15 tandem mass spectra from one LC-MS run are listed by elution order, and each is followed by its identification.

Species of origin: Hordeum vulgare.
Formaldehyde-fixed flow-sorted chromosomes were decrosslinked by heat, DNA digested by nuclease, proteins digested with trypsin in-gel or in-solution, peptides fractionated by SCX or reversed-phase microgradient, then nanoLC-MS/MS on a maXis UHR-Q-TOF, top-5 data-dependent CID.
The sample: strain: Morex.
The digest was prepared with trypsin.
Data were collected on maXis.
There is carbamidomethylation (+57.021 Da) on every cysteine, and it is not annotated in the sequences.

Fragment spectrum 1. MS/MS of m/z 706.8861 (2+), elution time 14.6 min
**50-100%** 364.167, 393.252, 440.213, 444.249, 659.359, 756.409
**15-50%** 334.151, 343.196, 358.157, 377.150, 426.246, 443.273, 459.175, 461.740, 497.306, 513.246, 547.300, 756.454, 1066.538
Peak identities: 393.252: y3 +FVK; 659.359: y5 +HE; 756.409: y6 +P; 444.249: b4; 1066.538: y9-H2O; 343.196: VKD internal; 513.246: HEFV internal
What it could be:
#1 TVKDVNPHEFVK (prob. 90%)
Mods: none | Share of listed intensity explained: 48% | Cleavages seen: 4 of 11 | Observed mass: 1411.758 Da

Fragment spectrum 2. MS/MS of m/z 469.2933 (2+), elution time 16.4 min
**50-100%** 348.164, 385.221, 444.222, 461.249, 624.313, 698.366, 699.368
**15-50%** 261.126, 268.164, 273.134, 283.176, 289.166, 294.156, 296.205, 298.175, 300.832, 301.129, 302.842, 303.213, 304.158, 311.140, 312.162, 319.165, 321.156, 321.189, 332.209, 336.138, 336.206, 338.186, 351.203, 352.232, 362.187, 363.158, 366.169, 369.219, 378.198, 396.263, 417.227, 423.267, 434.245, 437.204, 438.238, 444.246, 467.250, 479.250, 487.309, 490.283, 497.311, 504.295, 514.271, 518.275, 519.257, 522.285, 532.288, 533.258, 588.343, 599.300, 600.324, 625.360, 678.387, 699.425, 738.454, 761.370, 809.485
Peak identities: 423.267: y3 +YLK; 625.360: y5 +TT; 738.454: y6 +L; 809.485: y7 +A; 678.387: b6; 296.205: b3-NH3; 396.263: b4-H2O; 497.311: b5-H2O
What it could be:
#1 KALTTYLK (prob. 90%)
Mods: none | Share of listed intensity explained: 10% | Cleavages seen: 5 of 7 | Observed mass: 936.572 Da

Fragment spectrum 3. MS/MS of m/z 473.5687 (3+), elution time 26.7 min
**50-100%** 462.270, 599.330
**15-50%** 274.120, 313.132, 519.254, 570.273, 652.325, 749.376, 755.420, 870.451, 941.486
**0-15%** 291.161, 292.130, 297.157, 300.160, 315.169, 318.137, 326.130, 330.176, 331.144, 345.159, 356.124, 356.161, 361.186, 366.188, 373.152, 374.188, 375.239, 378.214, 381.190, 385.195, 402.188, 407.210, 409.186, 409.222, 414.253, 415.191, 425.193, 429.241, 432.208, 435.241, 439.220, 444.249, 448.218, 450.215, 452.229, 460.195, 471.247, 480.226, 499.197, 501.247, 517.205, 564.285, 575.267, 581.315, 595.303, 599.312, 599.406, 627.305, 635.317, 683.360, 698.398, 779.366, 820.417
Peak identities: 375.239: y3 +TVR; 462.270: y4 +S; 599.330: y5 +H; 698.398: y6 +V; 755.420: y7 +G; 378.214: y7^2; 870.451: y8 +D; 941.486: y9 +A; 471.247: y9^2; 564.285: y10^2 +W; 292.130: b3 +FGS; 581.315: y5-H2O; 291.161: y5-H2O^2; 627.305: y12-H2O^2; 274.120: b3-H2O; 313.132: GSW-H2O internal; 331.144: GSW internal; 345.159: SWA internal; 373.152: WAD internal; 381.190: GVHS internal; 409.186: DGVH internal
What it could be:
#1 FGSWADGVHSTVR (prob. 99%)
Mods: none | Share of listed intensity explained: 54% | Cleavages seen: 8 of 12 | Observed mass: 1417.684 Da

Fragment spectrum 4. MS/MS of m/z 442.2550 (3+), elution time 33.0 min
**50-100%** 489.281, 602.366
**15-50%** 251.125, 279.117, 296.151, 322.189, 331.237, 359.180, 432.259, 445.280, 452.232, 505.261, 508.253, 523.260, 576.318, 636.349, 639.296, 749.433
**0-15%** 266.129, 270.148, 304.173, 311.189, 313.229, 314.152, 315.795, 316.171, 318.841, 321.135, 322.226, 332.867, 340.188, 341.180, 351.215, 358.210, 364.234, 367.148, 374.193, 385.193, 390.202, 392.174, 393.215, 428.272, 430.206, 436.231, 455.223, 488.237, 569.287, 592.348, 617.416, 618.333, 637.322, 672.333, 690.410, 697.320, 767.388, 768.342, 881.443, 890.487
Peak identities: 331.237: y3 +LAK; 445.280: y4 +N; 576.318: y5 +M; 890.487: y9; 636.349: b7; 749.433: b8 +L; 618.333: b7-H2O
What it could be:
#1 LIAHGGSLMNLAK (prob. 90%)
Mods: none | Share of listed intensity explained: 17% | Cleavages seen: 5 of 12 | Observed mass: 1323.743 Da

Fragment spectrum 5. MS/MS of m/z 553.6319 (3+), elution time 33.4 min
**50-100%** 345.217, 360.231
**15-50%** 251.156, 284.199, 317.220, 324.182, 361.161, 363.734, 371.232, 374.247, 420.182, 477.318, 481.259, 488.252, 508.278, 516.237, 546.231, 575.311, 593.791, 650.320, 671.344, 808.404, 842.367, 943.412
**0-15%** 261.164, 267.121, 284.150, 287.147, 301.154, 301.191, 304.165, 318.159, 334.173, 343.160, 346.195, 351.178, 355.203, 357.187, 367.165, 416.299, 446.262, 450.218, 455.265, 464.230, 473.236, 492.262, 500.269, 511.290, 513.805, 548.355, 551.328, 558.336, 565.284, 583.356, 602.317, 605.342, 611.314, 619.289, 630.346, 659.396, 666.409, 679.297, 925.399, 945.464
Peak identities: 345.217: y3 +TPK; 508.278: y4 +Y; 671.344: y5 +Y; 808.404: y6 +H; 945.464: y7 +H; 473.236: y7^2; 565.284: y9^2 +PS; 593.791: y10^2 +G; 360.231: b3 +VFL; 464.230: y7-H2O^2; 284.199: LLG internal; 374.247: FLL internal
What it could be:
#1 VFLLGPSHHYYTPK (prob. 99%)
Mods: none | Share of listed intensity explained: 32% | Cleavages seen: 8 of 13 | Observed mass: 1657.874 Da

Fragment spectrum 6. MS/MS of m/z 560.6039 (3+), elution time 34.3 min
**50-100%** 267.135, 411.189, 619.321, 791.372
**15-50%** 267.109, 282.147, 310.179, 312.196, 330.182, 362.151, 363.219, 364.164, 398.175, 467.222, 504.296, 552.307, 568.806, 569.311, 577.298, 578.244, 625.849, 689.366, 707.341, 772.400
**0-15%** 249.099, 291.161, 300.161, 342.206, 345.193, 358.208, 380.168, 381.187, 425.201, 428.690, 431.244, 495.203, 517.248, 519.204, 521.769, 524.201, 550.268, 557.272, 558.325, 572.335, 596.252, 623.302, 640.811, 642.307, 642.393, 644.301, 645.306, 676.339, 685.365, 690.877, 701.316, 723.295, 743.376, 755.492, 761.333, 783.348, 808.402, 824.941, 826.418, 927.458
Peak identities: 267.135: y2 +TF; 398.175: y3 +M; 761.333: y6 +PHE; 504.296: b4; 619.321: b5 +D; 676.339: b6 +G; 791.372: b7 +D; 577.298: b10^2 +KPH; 707.341: b12^2 +EM; 380.168: y3-H2O; 330.182: b3-H2O; 363.219: KPH internal; 364.164: PHE internal; 495.203: PHEM internal; 596.252: PHEMT internal
What it could be:
#1 FSLRDGDKPHEMTF (prob. 99%)
Mods: none | Share of listed intensity explained: 39% | Cleavages seen: 8 of 13 | Observed mass: 1678.790 Da

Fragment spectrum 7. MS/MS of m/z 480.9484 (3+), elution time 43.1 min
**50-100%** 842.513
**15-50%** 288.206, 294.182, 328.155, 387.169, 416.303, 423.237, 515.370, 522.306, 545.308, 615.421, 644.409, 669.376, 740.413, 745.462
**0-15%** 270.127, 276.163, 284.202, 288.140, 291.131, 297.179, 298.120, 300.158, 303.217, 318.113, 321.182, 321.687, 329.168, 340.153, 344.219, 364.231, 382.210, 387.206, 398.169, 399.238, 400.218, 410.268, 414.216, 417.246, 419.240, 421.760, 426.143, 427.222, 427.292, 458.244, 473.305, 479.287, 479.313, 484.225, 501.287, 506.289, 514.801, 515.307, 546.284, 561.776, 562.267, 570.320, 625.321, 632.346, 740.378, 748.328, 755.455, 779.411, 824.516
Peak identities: 303.217: y2 +KR; 416.303: y3 +I; 515.370: y4 +V; 644.409: y5 +E; 745.462: y6 +T; 842.513: y7 +P; 421.760: y7^2; 514.801: y8^2 +W; 284.202: b3 +LVA; 364.231: y6-H2O^2; 506.289: y8-NH3^2; 570.320: y9-H2O^2; 779.411: b7-H2O; 300.158: VAE internal; 328.155: PTE internal; 387.169: AEW internal; 427.222: PTEV internal; 484.225: AEWP internal; 515.307: y8^2 13C
What it could be:
#1 LVAEWPTEVIKR (prob. 99%)
Mods: none | Share of listed intensity explained: 42% | Cleavages seen: 8 of 11 | Observed mass: 1439.823 Da

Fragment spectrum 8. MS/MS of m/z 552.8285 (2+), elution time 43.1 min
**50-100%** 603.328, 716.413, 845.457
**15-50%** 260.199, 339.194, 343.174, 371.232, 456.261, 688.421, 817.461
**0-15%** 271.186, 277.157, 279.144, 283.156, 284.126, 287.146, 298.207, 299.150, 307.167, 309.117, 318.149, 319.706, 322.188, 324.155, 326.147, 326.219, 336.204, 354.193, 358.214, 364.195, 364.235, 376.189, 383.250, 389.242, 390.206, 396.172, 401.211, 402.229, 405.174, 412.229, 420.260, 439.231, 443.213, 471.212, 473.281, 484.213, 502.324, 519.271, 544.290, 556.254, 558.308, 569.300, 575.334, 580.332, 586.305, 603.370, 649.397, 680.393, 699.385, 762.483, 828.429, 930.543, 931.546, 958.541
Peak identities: 260.199: y2 +LK; 389.242: y3 +E; 502.324: y4 +L; 649.397: y5 +F; 762.483: y6 +L; 343.174: b3 +RAD; 456.261: b4 +L; 603.328: b5 +F; 716.413: b6 +L; 845.457: b7 +E; 958.541: b8 +L; 371.232: y3-H2O; 930.543: y8-H2O; 326.147: b3-NH3; 439.231: b4-NH3; 586.305: b5-NH3; 699.385: b6-NH3; 828.429: b7-NH3; 575.334: a5; 688.421: a6; 817.461: a7; 376.189: DLF internal; 390.206: FLE internal
What it could be:
#1 RADLFLELK (prob. 99%)
Mods: none | Share of listed intensity explained: 68% | Cleavages seen: 6 of 8 | Observed mass: 1103.642 Da

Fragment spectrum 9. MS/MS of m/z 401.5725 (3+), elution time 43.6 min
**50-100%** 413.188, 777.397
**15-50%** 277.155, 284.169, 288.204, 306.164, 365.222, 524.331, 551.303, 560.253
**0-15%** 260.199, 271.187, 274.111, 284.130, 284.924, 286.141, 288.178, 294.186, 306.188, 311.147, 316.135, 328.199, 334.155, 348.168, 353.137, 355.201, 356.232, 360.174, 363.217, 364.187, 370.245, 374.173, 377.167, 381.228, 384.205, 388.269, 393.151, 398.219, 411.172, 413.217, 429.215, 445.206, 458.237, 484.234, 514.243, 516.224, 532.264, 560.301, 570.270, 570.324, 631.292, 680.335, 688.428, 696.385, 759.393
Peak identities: 365.222: y3 +FAK; 551.303: y4 +W; 680.335: y5 +E; 777.397: y6 +P; 759.393: y6-H2O; 560.253: PEWF internal; 631.292: PEWFA internal
What it could be:
#1 ALLKPEWFAK (prob. 90%)
Mods: none | Share of listed intensity explained: 31% | Cleavages seen: 4 of 9 | Observed mass: 1201.696 Da

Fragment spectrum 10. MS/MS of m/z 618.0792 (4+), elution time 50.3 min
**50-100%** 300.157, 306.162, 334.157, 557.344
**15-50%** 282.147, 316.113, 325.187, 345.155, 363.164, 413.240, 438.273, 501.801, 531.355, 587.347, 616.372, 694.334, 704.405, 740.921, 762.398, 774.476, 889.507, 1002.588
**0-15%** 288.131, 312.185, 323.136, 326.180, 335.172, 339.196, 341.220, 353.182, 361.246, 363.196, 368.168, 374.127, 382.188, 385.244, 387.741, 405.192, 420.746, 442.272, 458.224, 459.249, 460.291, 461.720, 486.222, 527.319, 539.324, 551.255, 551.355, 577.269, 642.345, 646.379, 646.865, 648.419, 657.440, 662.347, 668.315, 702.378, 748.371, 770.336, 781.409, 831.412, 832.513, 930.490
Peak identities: 361.246: y3 +ITK; 531.355: y5 +GL; 646.379: y6 +D; 774.476: y7 +K; 387.741: y7^2; 889.507: y8 +D; 1002.588: y9 +L; 501.801: y9^2; 300.157: b3 +IGE; 413.240: b4 +L; 282.147: b3-H2O; 385.244: a4
What it could be:
#1 IGELGEGHNQFWVLDKDGLITK (prob. 90%)
Mods: none | Share of listed intensity explained: 25% | Cleavages seen: 8 of 21 | Observed mass: 2468.288 Da

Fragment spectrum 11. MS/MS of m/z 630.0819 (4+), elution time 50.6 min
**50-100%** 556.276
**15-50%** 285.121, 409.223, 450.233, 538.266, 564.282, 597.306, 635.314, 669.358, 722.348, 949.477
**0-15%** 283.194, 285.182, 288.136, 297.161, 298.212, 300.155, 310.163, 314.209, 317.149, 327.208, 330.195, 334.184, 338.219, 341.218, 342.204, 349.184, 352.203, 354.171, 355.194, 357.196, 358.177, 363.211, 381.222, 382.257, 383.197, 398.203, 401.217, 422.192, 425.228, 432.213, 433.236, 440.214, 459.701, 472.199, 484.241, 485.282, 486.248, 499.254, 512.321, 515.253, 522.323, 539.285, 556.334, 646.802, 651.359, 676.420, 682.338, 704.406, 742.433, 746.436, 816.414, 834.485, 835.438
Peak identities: 285.121: y2 +HE; 398.203: y3 +L; 499.254: y4 +T; 556.276: y5 +G; 669.358: y6 +L; 538.266: y5-H2O; 722.348: y12-NH3^2; 835.438: y14-NH3^2; 342.204: DIL internal; 352.203: TLH internal; 409.223: GTLH internal; 484.241: PEKE internal
What it could be:
#1 LAPEKEYLLYREDDILGTLHE (prob. 90%)
Mods: none | Share of listed intensity explained: 37% | Cleavages seen: 5 of 20 | Observed mass: 2516.298 Da

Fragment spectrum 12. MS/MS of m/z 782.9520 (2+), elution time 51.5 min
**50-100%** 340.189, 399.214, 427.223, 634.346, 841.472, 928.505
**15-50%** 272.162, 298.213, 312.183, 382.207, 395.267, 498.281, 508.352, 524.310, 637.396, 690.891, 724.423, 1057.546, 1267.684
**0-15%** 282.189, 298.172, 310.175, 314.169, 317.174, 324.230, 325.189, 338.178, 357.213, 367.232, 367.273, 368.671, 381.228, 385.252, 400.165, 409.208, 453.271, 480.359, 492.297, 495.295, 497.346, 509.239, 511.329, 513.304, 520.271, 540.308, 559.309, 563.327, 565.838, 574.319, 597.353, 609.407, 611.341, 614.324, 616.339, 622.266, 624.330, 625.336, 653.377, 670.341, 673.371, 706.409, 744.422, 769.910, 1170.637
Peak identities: 312.183: y2 +HR; 399.214: y3 +S; 498.281: y4 +V; 597.353: y5 +V; 744.422: y6 +F; 841.472: y7 +P; 928.505: y8 +S; 1057.546: y9 +E; 1170.637: y10 +L; 1267.684: y11 +P; 634.346: y11^2; 690.891: y12^2 +I; 298.213: b3 +LAI; 395.267: b4 +P; 508.352: b5 +L; 637.396: b6 +E; 724.423: b7 +S; 520.271: y9-H2O^2; 625.336: y11-H2O^2; 706.409: b7-H2O; 367.273: a4; 480.359: a5; 324.230: IPL internal; 340.189: PLE internal; 427.223: PLES internal; 453.271: IPLE internal
What it could be:
#1 LAIPLESPFVVSHR (prob. 99%)
Mods: none | Share of listed intensity explained: 68% | Cleavages seen: 11 of 13 | Observed mass: 1563.889 Da

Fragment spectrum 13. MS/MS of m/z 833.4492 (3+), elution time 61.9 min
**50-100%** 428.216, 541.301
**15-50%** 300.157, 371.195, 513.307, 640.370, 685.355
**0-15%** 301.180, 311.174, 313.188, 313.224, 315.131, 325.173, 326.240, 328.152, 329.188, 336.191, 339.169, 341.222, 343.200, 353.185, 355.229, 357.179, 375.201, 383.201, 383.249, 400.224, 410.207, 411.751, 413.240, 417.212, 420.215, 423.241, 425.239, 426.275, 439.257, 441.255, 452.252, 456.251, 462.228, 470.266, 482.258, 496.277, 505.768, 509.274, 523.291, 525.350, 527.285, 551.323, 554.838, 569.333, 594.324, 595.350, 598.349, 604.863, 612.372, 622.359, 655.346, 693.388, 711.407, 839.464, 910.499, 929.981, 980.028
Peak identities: 420.215: y4; 685.355: y7 +PPA; 929.981: y18^2; 300.157: b3 +ALD; 371.195: b4 +A; 428.216: b5 +G; 541.301: b6 +I; 640.370: b7 +V; 711.407: b8 +A; 839.464: b9 +Q; 910.499: b10 +A; 353.185: b4-H2O; 410.207: b5-H2O; 523.291: b6-H2O; 622.359: b7-H2O; 343.200: a4; 400.224: a5; 513.307: a6; 612.372: a7; 341.222: AGIV internal; 357.179: LDAG internal; 452.252: KEPP internal; 456.251: TKEP internal
What it could be:
#1 ALDAGIVAQAALDVFTKEPPAADSK (prob. 90%)
Mods: none | Share of listed intensity explained: 75% | Cleavages seen: 10 of 24 | Observed mass: 2497.326 Da

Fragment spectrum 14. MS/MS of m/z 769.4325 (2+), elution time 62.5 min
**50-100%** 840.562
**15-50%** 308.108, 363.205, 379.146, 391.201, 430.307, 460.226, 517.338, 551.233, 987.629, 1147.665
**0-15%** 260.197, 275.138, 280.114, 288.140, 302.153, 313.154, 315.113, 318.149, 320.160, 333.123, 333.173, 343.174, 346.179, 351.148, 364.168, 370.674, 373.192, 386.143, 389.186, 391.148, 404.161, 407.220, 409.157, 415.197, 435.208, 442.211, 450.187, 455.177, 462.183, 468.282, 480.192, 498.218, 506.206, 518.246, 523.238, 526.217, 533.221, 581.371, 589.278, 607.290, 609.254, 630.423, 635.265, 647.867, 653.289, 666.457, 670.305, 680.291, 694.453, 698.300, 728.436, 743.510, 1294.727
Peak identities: 260.197: y2 +LK; 430.307: y4 +GI; 517.338: y5 +S; 630.423: y6 +I; 743.510: y7 +I; 840.562: y8 +P; 987.629: y9 +F; 1147.665: y10 +C; 1294.727: y11 +F; 647.867: y11^2; 391.201: b4; 551.233: b5 +C; 698.300: b6 +F; 373.192: b4-H2O; 533.221: b5-H2O; 680.291: b6-H2O; 363.205: a4; 523.238: a5; 670.305: a6; 280.114: FC-CO internal; 308.108: FC internal; 379.146: AFC internal; 450.187: AAFC internal; 455.177: FCF internal; 468.282: PIISG internal; 518.246: CFPI internal; 526.217: AFCF internal; 581.371: PIISGI internal
What it could be:
#1 TAAFCFPIISGILK (prob. 99%)
Mods: only the fixed ones | Share of listed intensity explained: 71% | Cleavages seen: 9 of 13 | Observed mass: 1536.850 Da

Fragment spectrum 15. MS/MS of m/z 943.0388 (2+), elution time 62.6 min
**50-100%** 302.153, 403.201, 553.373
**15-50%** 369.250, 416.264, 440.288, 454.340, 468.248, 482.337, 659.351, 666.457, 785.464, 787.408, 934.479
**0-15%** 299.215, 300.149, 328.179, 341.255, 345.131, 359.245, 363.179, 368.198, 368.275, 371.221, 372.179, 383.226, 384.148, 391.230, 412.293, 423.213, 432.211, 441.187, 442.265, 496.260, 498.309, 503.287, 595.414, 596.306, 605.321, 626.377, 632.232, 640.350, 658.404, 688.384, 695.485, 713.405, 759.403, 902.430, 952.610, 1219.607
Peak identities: 359.245: y3 +LAR; 416.264: y4 +G; 659.351: y6 +NE; 787.408: y7 +Q; 934.479: y8 +F; 1219.607: y11 +GDL; 369.250: b4; 482.337: b5 +L; 553.373: b6 +A; 666.457: b7 +L; 341.255: a4; 454.340: a5
What it could be:
#1 LLAALALGDLFQNEGLAR (prob. 99%)
Mods: none | Share of listed intensity explained: 44% | Cleavages seen: 9 of 17 | Observed mass: 1884.063 Da